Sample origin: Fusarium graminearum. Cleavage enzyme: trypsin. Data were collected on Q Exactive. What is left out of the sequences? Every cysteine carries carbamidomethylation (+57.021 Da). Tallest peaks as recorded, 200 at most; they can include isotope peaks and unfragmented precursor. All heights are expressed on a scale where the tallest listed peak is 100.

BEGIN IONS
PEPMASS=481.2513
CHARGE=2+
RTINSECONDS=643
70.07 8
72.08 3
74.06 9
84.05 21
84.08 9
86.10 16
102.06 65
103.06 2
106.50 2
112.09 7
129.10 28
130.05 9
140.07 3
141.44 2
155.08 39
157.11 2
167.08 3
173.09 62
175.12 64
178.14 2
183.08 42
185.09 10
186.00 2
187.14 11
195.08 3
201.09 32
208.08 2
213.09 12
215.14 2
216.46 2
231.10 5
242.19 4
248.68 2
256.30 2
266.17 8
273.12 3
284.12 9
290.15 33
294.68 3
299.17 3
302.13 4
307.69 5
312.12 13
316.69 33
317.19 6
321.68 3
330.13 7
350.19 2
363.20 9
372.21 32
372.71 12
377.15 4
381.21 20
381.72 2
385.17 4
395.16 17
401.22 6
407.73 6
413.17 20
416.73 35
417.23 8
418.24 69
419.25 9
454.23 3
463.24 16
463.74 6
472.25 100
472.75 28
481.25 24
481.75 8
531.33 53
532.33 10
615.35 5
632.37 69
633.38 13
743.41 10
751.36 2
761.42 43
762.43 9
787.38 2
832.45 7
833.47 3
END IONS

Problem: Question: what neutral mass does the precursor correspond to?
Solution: Multiplying (m/z − 1.00728) by 2 gives a neutral mass of 960.488 Da.

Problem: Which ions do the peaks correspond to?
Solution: 175.12 (y1); 290.15 (y2); 418.24 (y3); 531.33 (y4); 266.17 (y4^2); 632.37 (y5); 316.69 (y5^2); 761.42 (y6); 381.21 (y6^2); 832.45 (y7); 416.73 (y7^2); 201.09 (b2); 330.13 (b3); 157.11 (y1-H2O); 273.12 (y2-NH3); 401.22 (y3-NH3); 615.35 (y5-NH3); 307.69 (y5-H2O^2); 743.41 (y6-H2O); 372.21 (y6-H2O^2); 407.73 (y7-H2O^2); 183.08 (b2-H2O); 312.12 (b3-H2O); 413.17 (b4-H2O); 102.06 (a1); 173.09 (a2); 302.13 (a3); 472.25 (p-H2O^2); 481.25 (p^2); 187.14 (int. TL-CO); 213.09 (int. ET-H2O); 215.14 (int. TL); 231.10 (int. ET); 242.19 (int. LK); 74.06 (imm(T)); 84.05 (imm(E-H2O)); 84.08 (imm(K-NH3)); 86.10 (imm(L/I)); 112.09 (imm(R-NH3)); 103.06 (a1+i); 317.19 (y5^2+i); 372.71 (y6-H2O^2+i); 381.72 (y6^2+i); 417.23 (y7^2+i); 419.25 (y3+i); 472.75 (p-H2O^2+i); 481.75 (p^2+i); 532.33 (y4+i); 633.38 (y5+i)

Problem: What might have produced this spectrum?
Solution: EAETLKDR (high, 99%)

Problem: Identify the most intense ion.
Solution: m/z 472.25 is identified as p-H2O^2, representing the whole peptide after loss of water.